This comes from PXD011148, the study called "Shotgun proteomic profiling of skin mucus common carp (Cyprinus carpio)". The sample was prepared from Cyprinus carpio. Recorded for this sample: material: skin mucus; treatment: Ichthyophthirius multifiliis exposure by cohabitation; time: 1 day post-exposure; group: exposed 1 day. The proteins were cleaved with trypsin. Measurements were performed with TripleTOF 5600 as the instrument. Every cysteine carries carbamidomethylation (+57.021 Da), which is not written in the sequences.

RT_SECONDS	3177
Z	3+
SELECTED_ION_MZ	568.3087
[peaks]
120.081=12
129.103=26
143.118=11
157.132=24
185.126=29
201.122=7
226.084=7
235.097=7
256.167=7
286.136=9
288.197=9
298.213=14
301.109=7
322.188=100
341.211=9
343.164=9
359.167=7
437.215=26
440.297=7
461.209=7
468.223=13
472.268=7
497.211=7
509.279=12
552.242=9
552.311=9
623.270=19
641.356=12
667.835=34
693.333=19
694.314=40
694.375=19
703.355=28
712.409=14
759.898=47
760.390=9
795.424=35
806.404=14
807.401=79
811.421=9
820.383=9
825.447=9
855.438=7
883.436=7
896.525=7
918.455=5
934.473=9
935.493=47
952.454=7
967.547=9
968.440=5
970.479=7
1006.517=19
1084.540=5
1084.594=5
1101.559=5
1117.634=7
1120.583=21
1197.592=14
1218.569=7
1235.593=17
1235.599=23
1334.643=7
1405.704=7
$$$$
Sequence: IALAVDNAKLAADDFR
Confidence in the match: firm, 99%
Could also be: n/a
PTMs: none
Mass error: -0.4 ppm
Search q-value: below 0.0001
Order not shown by the fragments: F15-R16
Peaks accounted for:
Imm-F 120.08
a2 157.13
b2 185.13
internal ALA 256.17
b3 298.21
y2 322.19
y3 437.22
y4 552.24
y5 623.27
y12++ 667.84
y6 694.31
y13++ 703.36
y14++ 759.90
y15++ 795.42
y7 807.40
b9 896.53
y8-NH3 918.46
y8 935.49
y9 1006.52
y10 1120.58
y11-NH3 1218.57
y11 1235.60
y13 1405.70